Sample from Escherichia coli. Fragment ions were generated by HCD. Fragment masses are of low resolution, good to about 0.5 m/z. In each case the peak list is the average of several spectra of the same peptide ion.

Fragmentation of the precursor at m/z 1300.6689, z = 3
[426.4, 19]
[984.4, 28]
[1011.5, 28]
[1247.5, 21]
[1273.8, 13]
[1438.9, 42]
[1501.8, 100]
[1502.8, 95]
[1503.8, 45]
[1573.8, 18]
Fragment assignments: 1501.8 -> y14, 1273.8 -> b12, 1011.5 -> b10-H2O, 1502.8 -> y14 iso1
First choice: STVLM[Oxidation]DGIPVPFAPYGQPQLSLAPVSLGNM[Oxidation]DAIDVVR
ID confidence: low
Other possibilities: none